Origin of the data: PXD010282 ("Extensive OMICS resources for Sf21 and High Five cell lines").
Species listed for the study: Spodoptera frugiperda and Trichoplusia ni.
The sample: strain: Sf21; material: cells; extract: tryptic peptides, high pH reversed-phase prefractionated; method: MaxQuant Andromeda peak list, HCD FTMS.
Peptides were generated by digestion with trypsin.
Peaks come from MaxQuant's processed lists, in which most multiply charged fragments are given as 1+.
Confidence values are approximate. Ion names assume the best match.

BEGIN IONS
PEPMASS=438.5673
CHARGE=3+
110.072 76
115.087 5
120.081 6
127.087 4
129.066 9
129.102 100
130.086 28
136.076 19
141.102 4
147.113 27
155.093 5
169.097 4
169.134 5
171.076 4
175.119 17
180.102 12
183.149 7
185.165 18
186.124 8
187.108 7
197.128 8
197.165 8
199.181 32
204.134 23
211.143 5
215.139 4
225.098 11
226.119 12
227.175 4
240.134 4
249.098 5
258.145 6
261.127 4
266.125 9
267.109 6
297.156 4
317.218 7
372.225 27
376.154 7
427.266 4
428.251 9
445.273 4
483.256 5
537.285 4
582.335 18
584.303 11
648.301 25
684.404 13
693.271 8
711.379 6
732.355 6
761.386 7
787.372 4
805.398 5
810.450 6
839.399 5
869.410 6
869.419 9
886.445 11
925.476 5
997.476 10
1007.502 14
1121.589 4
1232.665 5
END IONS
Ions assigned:
m/z 110.072: Imm-H
m/z 129.102: y1-H2O
m/z 130.086: y1-NH3
m/z 147.113: y1
m/z 186.124: y2-H2O
m/z 187.108: y2-NH3
m/z 204.134: y2
m/z 317.218: y3
m/z 376.154: internal LM(ox)D
m/z 427.266: y4-H2O
m/z 428.251: y4-NH3
m/z 445.273: y4
m/z 582.335: y5
m/z 711.379: y6
m/z 732.355: b6
m/z 810.450: y7
m/z 869.419: b7
m/z 925.476: y8
m/z 997.476: b8
m/z 1121.589: y10-CH4SO
Assignment: KLM(ox)DVEHQIGK (99%)
Modifications: oxidation on M3 | Molecular formula: C56H96N16O18S | Calculated mass: 1312.6809 Da | Backbone bonds with an ion: 8 of 10 | Residues whose order the peaks leave open: K1-M3